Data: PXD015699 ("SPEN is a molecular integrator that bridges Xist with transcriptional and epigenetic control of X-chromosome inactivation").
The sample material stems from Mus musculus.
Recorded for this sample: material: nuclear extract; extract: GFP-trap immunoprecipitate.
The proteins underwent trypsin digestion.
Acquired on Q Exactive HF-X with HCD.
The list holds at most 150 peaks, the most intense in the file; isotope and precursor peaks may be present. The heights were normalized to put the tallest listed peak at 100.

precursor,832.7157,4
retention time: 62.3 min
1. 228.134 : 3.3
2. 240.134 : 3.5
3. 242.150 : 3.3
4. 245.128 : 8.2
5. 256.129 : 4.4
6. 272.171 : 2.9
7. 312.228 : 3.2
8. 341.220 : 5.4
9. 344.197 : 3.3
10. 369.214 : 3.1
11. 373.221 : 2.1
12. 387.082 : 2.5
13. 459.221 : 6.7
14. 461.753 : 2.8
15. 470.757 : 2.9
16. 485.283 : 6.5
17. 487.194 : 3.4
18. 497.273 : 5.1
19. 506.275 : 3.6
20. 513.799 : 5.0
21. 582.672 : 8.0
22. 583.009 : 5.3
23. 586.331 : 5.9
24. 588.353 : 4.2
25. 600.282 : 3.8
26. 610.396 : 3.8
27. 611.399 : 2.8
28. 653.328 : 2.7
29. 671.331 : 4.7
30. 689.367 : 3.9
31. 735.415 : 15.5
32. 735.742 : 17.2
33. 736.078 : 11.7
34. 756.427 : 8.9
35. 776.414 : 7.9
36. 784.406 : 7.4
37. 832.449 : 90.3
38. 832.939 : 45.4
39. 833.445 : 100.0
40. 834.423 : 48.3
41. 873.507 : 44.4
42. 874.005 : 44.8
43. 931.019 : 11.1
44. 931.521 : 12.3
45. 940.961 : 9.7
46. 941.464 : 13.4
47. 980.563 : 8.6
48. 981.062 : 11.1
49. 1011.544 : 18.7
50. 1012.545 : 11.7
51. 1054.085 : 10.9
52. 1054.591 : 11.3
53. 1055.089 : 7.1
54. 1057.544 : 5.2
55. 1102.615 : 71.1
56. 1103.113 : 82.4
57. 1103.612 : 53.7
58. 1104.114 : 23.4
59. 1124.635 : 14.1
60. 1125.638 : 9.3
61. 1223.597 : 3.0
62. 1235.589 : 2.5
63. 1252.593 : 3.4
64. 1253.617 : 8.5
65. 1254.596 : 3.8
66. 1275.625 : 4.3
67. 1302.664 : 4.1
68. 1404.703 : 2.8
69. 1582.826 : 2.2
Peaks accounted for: 272.171 y2 +PR; 373.221 y3 +T; 513.799 y9²⁺; 873.507 y16²⁺; 582.672 y16³⁺; 931.019 y17²⁺ +D; 980.563 y18²⁺ +V; 1054.085 y19²⁺ +F; 1102.615 y20²⁺ +P; 735.415 y20³⁺; 341.220 b3 +LVQ; 756.427 b7; 470.757 b9²⁺ +PS; 1011.544 b10 +A; 506.275 b10²⁺; 1124.635 b11 +L; 1582.826 b15; 461.753 b9-H2O²⁺; 497.273 b10-H2O²⁺; 228.134 int. VQ; 245.128 int. PF; 256.129 int. PSA; 344.197 int. PFV; 369.214 int. PSAL; 459.221 int. PFVD; 583.009 y16³⁺ 13C; 874.005 y16²⁺ 13C; 931.521 y17²⁺ 13C; 981.062 y18²⁺ 13C; 1012.545 b10 13C; 1054.591 y19²⁺ 13C; 1055.089 y19²⁺ 13C2; 1103.113 y20²⁺ 13C; 1103.612 y20²⁺ 13C2; 1104.114 y20²⁺ 13C3; 1125.638 b11 13C
Candidates:
  LVQKGTEPSALPFVDPNARPLAPEVSIKTPR | fairly confident, 90%
Formula: C150H247N41O44
Cleavages seen: 12 of 30
From protein: Multifunctional protein CAD (Cad, B2RQC6)
Observed mass: 3326.834 Da